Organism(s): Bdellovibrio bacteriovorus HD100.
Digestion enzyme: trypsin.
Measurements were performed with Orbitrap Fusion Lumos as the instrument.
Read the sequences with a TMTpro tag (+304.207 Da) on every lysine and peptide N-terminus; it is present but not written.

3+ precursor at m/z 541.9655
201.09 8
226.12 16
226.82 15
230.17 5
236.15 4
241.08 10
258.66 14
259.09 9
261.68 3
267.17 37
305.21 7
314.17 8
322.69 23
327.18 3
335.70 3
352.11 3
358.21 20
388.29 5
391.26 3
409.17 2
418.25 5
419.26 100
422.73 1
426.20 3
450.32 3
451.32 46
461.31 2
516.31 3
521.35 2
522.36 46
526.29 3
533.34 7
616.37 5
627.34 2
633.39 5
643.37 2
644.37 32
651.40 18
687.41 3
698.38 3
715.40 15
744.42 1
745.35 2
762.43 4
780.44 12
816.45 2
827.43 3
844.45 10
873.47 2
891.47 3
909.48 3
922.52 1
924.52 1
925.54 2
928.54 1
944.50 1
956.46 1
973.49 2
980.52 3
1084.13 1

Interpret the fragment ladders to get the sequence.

The 3+ precursor ion, m/z 541.9655, has neutral mass 1622.875 Da.

y series (read from the C-terminus; start 19.018, water plus a proton):
y1 451.32: +432.30 = K(+304.21)
y2 522.36: +71.04 = A
y3 651.40: +129.04 = E
y4 780.44: +129.04 = E
y5 909.48: +129.04 = E
y6 980.52: +71.04 = A
MH+ - last y ion: 643.36 = a gap, not read here

b series | from N-terminus | start H+ (1.007):
b1 419.26: +418.25 = N with the terminal +304.21
b2 516.31: +97.05 = P
b3 644.37: +128.06 = Q
b4 715.40: +71.03 = A
b5 844.45: +129.05 = E
b6 973.49: +129.04 = E
Between the last b ion and the whole peptide (MH+ - H2O): 632.38 = a gap, not read here

The matched sequence, NPQAEEEAK, has a theoretical mass of 1622.876 Da.

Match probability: 99%
Assignments: b1 419.26 | y1 451.32 | y2 522.36 | b3 644.37 | y3 651.40 | internal PQ 226.12 | b4 715.40 | y4 780.44 | internal EE-H2O 241.08 | b5 844.45 | internal EE 259.09 | internal AE 201.09 | intact tag 305.21 | y3-H2O 633.39 | a3 616.37 | y4-H2O 762.43 | a1 391.26 | y5 909.48 | b2 516.31 | y5-H2O 891.47 | y6 980.52 | y2^2 261.68 | b4-NH3 698.38 | b5-NH3 827.43 | internal PQAE 426.20 | a4 687.41 | a5 816.45 | b6 973.49 | b3-NH3 627.34 | b6-NH3 956.46